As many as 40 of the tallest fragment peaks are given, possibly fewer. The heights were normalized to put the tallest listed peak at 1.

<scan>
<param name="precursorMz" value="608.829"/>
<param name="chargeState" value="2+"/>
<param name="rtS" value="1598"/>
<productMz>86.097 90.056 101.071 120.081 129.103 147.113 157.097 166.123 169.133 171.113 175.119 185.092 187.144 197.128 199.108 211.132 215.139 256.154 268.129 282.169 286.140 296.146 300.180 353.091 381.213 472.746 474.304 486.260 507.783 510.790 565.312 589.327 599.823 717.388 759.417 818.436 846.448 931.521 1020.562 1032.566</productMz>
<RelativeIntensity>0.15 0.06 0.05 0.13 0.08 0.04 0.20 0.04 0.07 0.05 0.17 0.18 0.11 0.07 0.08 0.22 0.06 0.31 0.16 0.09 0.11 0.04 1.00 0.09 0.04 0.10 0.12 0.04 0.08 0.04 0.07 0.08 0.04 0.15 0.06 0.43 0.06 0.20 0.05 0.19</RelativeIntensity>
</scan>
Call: SPTLTQDSLVR
Match probability: 0.99
Also possible: none in contention
Chemical formula: C51H89N15O19 | Monoisotopic mass: 1215.6459 Da | Cleavages seen: 8 of 10 | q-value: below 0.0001 | Source protein: TonB dependent receptor (MXAN_6716, Q1CXP0) | Protein positions: 135-145 | Taxon: Myxococcus xanthus | Measured neutral mass: 1215.643 Da
Explained peaks:
86.097	imm. L/I
101.071	imm. Q
157.097	a2
171.113	internal-PT-CO
175.119	y1
185.092	b2
187.144	internal-TL-CO
197.128	internal-TL-H2O
199.108	internal-PT
215.139	internal-TL
268.129	b3-H2O
286.140	b3
381.213	b4-H2O
474.304	y4
507.783	y9-H2O++
565.312	y10++
589.327	y5
599.823	precursor-H2O++
717.388	y6
818.436	y7
931.521	y8
1032.566	y9

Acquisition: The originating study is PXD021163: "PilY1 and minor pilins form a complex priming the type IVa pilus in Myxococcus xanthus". The sample comes from Myxococcus xanthus DK 1622. Conditions of this sample: strain: DK1622 derivative. For digestion, trypsin was used. The instrument was Q Exactive.